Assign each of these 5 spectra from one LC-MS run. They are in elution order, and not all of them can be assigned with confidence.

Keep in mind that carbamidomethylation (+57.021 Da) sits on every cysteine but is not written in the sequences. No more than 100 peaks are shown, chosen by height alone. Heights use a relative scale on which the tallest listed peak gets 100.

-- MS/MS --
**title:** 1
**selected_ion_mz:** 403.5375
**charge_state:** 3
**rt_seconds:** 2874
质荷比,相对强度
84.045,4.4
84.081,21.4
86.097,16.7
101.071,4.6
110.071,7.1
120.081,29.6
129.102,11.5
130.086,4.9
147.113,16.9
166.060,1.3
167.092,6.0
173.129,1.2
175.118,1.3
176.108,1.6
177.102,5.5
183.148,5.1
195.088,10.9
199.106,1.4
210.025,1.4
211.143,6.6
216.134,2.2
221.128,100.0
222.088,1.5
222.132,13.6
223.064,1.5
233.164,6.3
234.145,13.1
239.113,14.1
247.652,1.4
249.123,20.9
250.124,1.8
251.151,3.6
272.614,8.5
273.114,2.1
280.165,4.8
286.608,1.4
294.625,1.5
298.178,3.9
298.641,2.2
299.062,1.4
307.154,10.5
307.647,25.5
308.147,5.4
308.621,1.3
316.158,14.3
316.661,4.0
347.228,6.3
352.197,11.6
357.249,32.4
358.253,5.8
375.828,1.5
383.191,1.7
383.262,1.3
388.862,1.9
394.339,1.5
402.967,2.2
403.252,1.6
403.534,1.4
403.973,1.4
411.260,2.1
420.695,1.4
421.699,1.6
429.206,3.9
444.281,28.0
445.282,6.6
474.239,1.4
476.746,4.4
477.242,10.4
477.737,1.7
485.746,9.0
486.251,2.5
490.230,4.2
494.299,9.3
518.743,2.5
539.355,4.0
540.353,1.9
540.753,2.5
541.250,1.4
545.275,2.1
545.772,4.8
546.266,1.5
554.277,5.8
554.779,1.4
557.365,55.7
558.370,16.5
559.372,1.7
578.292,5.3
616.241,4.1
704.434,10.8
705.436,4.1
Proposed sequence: THLPEVFLSK plus a calcium ion in place of two protons (+37.947 Da), site not determined
Reliability: strong
Assignments: 147.113 = y(1) +K; 234.145 = y(2) +S; 347.228 = y(3) +L; 494.299 = y(4) +F; 247.652 = y(4)++; 429.206 = y(7)++ +PE(ca)V; 485.746 = y(8)++ +L; 554.277 = y(9)++ +H; 239.113 = b(2) +TH; 352.197 = b(3) +L; 616.241 = b(5) +PE(ca); 308.621 = b(5)++; 129.102 = y(1)-H2O; 130.086 = y(1)-NH3; 216.134 = y(2)-H2O; 420.695 = y(7)-NH3++; 476.746 = y(8)-H2O++; 477.242 = y(8)-NH3++; 545.275 = y(9)-H2O++; 545.772 = y(9)-NH3++; 403.534 = precursor+++; 84.081 = imm K-NH3; 86.097 = imm L/I; 110.071 = imm H; 120.081 = imm F; 486.251 = y(8)++ iso1; 554.779 = y(9)++ iso1

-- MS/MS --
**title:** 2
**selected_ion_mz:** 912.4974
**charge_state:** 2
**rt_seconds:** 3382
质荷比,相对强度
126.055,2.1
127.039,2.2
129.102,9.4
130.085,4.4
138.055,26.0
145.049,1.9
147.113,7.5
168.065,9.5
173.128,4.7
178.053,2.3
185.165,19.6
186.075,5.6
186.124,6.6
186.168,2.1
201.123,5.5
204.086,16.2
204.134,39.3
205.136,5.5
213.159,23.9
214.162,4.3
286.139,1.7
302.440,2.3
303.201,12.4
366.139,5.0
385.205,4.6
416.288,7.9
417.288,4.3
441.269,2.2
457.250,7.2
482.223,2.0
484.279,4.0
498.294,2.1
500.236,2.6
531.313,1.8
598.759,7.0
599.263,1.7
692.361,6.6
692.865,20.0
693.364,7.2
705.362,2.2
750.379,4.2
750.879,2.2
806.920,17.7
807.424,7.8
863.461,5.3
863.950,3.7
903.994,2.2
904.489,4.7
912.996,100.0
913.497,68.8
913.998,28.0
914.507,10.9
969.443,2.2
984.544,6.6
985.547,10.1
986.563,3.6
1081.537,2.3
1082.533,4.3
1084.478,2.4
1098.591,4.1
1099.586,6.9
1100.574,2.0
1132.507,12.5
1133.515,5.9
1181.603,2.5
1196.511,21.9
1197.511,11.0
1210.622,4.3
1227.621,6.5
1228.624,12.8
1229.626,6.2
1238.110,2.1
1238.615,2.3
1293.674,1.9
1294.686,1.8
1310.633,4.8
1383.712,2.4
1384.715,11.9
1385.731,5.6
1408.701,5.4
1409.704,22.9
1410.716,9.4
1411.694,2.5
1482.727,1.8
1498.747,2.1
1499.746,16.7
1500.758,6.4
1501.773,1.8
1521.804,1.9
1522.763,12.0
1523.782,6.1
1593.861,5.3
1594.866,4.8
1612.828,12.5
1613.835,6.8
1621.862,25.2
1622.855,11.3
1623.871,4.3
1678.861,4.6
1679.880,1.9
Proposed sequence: VLLDGVQ(deam)NPRAEDLVGK
Reliability: weak
Alternative assignments: VLLDGVQN(deam)PRAEDLVGK (weak)
Assignments under the best match: 147.113 = y(1) +K; 204.134 = y(2) +G; 303.201 = y(3) +V; 416.288 = y(4) +L; 531.313 = y(5) +D; 984.544 = y(9); 1098.591 = y(10) +N; 1227.621 = y(11) +Q(deam); 1383.712 = y(13) +GV; 692.361 = y(13)++; 1498.747 = y(14) +D; 213.159 = b(2) +VL; 441.269 = b(4) +LD; 498.294 = b(5) +G; 1293.674 = b(12); 1408.701 = b(13) +D; 1521.804 = b(14) +L; 129.102 = y(1)-H2O; 130.085 = y(1)-NH3; 186.124 = y(2)-H2O; 185.165 = a(2); 286.139 = internal LDG; 385.205 = internal LDGV; 186.168 = a(2) iso1; 205.136 = y(2) iso1; 214.162 = b(2) iso1; 417.288 = y(4) iso1; 1294.686 = b(12) iso1

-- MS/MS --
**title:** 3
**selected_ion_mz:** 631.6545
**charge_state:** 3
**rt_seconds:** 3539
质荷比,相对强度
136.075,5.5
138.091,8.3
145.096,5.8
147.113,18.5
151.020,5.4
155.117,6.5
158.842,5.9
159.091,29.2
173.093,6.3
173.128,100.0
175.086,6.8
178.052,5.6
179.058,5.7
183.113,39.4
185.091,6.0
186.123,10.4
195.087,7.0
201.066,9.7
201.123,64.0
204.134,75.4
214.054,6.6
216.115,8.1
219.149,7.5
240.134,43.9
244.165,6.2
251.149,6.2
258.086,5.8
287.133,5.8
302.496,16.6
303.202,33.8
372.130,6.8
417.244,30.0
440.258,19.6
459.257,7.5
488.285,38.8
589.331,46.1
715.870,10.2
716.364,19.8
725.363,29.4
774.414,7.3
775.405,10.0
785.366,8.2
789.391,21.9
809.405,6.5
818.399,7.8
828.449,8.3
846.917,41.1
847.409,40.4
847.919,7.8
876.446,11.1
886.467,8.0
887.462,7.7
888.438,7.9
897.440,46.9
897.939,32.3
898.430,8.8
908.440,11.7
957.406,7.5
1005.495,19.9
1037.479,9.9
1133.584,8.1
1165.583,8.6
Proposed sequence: VTGWGNLKETW(diox)TANVGK
Reliability: weak
Alternative assignments: VTGW(diox)GNLKETWTANVGK (very weak)
Assignments under the best match: 147.113 = y(1) +K; 204.134 = y(2) +G; 303.202 = y(3) +V; 417.244 = y(4) +N; 488.285 = y(5) +A; 589.331 = y(6) +T; 908.440 = y(8) +TW(diox); 1037.479 = y(9) +E; 1165.583 = y(10) +K; 725.363 = y(13)++ +GNL; 818.399 = y(14)++ +W; 846.917 = y(15)++ +G; 897.440 = y(16)++ +T; 201.123 = b(2) +VT; 186.123 = y(2)-H2O; 789.391 = y(7)-H2O; 716.364 = y(13)-H2O++; 809.405 = y(14)-H2O++; 888.438 = y(16)-H2O++; 183.113 = b(2)-H2O; 240.134 = b(3)-H2O; 173.128 = a(2); 145.096 = internal TA-CO; 173.093 = internal TA; 287.133 = internal TAN; 159.091 = imm W; 897.939 = y(16)++ iso1

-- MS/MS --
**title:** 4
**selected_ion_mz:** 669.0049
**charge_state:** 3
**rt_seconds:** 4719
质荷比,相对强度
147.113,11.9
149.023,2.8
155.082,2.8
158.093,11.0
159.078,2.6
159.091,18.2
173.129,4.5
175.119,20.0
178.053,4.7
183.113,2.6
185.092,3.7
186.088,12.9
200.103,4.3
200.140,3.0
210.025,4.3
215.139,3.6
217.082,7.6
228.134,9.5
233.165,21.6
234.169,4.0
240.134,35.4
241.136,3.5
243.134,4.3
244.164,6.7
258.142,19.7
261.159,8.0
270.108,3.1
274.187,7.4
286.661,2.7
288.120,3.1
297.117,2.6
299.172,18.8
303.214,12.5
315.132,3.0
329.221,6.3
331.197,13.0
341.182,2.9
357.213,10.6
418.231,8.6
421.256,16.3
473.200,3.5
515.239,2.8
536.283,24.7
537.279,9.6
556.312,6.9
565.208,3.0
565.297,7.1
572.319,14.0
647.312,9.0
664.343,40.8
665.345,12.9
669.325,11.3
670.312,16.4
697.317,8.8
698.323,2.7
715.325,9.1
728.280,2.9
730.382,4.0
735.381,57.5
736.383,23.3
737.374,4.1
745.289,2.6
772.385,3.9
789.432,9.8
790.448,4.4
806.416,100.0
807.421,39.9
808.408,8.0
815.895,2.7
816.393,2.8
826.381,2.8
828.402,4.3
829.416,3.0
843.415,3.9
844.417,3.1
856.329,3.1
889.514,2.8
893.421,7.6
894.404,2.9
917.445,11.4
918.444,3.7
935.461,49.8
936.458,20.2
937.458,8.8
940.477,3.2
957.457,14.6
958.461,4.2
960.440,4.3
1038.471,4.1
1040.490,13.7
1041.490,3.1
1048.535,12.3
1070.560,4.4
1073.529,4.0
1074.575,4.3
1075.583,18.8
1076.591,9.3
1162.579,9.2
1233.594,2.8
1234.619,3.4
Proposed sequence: GSLVQASEANLQ(deam)AAQDFVR
Reliability: very strong
Assignments: 175.119 = y(1) +R; 274.187 = y(2) +V; 421.256 = y(3) +F; 536.283 = y(4) +D; 664.343 = y(5) +Q; 735.381 = y(6) +A; 806.416 = y(7) +A; 935.461 = y(8) +Q(deam); 1048.535 = y(9) +L; 1162.579 = y(10) +N; 258.142 = b(3) +GSL; 357.213 = b(4) +V; 556.312 = b(6) +QA; 772.385 = b(8) +SE; 843.415 = b(9) +A; 957.457 = b(10) +N; 1070.560 = b(11) +L; 158.093 = y(1)-NH3; 647.312 = y(5)-NH3; 917.445 = y(8)-H2O; 815.895 = y(15)-H2O++; 240.134 = b(3)-H2O; 826.381 = b(9)-NH3; 329.221 = a(4); 159.078 = internal AS; 186.088 = internal AN; 200.103 = internal QA; 200.140 = internal VQ-CO; 215.139 = internal LQ(deam)-CO; 217.082 = internal SE; 228.134 = internal VQ; 243.134 = internal LQ(deam); 270.108 = internal ASE-H2O; 288.120 = internal ASE; 299.172 = internal VQA; 315.132 = internal EAN; 241.136 = b(3)-H2O iso1; 665.345 = y(5) iso1; 736.383 = y(6) iso1; 807.421 = y(7) iso1; 816.393 = y(15)-H2O++ iso1; 844.417 = b(9) iso1; 918.444 = y(8)-H2O iso1; 936.458 = y(8) iso1; 937.458 = y(8) iso2; 958.461 = b(10) iso1

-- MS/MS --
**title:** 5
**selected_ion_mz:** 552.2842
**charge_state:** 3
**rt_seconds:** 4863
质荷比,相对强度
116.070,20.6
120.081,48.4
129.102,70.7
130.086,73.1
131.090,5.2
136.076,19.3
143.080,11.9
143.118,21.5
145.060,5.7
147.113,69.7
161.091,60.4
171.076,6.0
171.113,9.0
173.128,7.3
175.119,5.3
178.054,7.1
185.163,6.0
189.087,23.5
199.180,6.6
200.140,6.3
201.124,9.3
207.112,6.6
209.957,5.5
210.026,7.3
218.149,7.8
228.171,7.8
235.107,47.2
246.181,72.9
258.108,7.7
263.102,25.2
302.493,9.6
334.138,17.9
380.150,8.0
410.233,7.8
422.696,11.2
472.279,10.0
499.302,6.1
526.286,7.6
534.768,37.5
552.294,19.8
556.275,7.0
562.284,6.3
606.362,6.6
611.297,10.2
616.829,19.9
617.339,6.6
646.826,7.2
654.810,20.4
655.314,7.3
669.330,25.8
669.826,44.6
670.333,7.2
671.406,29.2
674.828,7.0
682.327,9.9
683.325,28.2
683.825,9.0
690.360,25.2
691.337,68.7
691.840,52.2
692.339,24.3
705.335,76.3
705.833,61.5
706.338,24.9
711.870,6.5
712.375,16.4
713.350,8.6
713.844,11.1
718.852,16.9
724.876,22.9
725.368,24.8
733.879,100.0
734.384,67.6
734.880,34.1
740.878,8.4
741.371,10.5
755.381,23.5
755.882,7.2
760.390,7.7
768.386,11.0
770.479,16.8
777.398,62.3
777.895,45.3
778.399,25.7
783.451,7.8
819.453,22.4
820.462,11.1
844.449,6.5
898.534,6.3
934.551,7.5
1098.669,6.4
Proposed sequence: none found

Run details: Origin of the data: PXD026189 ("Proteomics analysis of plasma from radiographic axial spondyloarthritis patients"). The sample was sourced from Homo sapiens. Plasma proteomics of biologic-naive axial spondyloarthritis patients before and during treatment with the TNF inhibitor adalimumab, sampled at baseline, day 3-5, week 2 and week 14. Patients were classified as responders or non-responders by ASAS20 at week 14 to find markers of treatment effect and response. Recorded for this sample: material: depleted plasma; time: baseline; treatment: none (pre-treatment); clinical group: axial spondyloarthritis, non-responder. The proteins had been digested by trypsin. For these measurements the instrument was Q Exactive HF.